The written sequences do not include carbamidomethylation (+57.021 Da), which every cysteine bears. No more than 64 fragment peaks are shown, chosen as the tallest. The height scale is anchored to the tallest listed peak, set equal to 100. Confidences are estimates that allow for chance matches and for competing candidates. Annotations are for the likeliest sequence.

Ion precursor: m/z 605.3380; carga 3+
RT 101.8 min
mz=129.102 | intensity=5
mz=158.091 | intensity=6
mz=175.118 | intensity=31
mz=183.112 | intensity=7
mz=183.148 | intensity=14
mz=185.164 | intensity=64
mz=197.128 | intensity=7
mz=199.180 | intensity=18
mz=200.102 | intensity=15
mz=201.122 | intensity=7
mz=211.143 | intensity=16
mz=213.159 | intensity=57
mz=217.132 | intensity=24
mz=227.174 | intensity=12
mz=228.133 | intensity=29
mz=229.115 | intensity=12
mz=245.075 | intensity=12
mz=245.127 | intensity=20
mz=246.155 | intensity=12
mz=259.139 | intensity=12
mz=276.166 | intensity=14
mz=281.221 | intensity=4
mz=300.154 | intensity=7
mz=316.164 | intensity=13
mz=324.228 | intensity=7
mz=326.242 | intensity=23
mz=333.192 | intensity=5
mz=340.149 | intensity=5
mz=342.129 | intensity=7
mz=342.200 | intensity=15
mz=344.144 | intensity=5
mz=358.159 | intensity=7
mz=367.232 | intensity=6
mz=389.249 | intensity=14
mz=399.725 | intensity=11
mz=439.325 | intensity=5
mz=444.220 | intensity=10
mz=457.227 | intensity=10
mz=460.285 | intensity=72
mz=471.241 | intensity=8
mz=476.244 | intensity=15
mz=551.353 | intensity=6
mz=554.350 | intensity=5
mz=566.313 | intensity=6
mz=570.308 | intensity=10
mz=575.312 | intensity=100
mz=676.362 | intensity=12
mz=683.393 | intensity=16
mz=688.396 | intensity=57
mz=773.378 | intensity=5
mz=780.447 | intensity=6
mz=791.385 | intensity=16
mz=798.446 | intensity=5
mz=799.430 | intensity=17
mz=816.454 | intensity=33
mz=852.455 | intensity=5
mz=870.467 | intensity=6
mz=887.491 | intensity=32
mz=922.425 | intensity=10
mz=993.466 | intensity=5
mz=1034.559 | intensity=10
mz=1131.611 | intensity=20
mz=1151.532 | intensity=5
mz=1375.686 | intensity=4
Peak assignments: y1-NH3 at 158.09 | y1 at 175.12 | a2 at 185.16 | LL-CO internal at 199.18 | AQ internal at 200.10 | LD-CO internal at 201.12 | b2 at 213.16 | PF-CO internal at 217.13 | LL internal at 227.17 | LD internal at 229.12 | DE internal at 245.08 | PF internal at 245.13 | y2-NH3 at 259.14 | y2 at 276.17 | IDA internal at 300.15 | PFA internal at 316.16 | b3 at 326.24 | LDE-H2O internal at 340.15 | DEP internal at 342.13 | LLD internal at 342.20 | LDE internal at 358.16 | y3 at 389.25 | y7-H2O++ at 399.73 | b4 at 439.33 | PFAQ internal at 444.22 | y4 at 460.29 | LLDE internal at 471.24 | b5 at 554.35 | y10++ at 566.31 | y5 at 575.31 | b6 at 683.39 | y6 at 688.40 | b7 at 780.45 | y7-H2O at 798.45 | y7-NH3 at 799.43 | y7 at 816.45 | y8-NH3 at 870.47 | y8 at 887.49 | y9 at 1034.56 | y10 at 1131.61 | y12 at 1375.69
Plausible peptides:
#1 VLLLDEPFAQIDALTR (very high, 99%)
Modified residues: none | Elemental formula: C83H136N20O25 | Bonds covered: 14 of 15 | Source protein: ABC transporter, ATP-binding protein NrtD (NITMOv2_1273, A0A0K2G9Q5) | Protein positions: 159-174 | Protein's organism: Nitrospira moscoviensis | Order taken from the database: V1-L2

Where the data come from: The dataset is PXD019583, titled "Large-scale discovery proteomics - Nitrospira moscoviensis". Taxonomy: Nitrospira moscoviensis. Digestion of the proteins employed trypsin. Data were collected on Q Exactive.